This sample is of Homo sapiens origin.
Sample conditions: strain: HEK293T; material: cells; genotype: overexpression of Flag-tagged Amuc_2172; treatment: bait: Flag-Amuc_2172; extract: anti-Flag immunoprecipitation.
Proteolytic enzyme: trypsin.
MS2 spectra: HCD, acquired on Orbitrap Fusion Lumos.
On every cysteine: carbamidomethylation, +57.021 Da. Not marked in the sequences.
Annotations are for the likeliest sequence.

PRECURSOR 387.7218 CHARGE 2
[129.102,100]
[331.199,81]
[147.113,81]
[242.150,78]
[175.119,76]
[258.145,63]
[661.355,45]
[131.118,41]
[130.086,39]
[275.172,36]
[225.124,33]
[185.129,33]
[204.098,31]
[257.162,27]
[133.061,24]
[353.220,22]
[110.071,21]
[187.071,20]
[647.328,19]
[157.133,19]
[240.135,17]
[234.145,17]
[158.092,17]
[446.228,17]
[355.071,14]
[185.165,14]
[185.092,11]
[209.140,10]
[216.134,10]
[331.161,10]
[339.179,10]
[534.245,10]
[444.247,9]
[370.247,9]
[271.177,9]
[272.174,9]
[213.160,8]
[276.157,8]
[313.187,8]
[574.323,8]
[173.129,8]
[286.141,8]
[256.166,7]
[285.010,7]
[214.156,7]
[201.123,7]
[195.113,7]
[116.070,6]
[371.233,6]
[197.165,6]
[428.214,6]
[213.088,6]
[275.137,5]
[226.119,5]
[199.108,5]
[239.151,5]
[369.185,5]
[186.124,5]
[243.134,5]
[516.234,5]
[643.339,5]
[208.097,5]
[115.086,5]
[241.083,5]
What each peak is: 147.11: y1 +K; 234.15: y2 +S; 331.20: y3 +P; 446.23: y4 +D; 574.32: y5 +K; 661.36: y6 +S; 201.12: b2 +IS; 444.25: b4 +KD; 129.10: y1-H2O; 130.09: y1-NH3; 216.13: y2-H2O; 313.19: y3-H2O; 428.21: y4-H2O; 643.34: y6-H2O; 173.13: a2; 331.16: SKD internal
Possible peptides:
1. ISKDPSK, probability 99%
Modifications: none | Error: +0.9 ppm | Intensity explained: 36% | Cleavages seen: 6 of 6 | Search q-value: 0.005 | Protein match: DNA ligase 3 (LIG3, P49916) | Precursor neutral mass: 773.429 Da | Residues the ladder does not order: none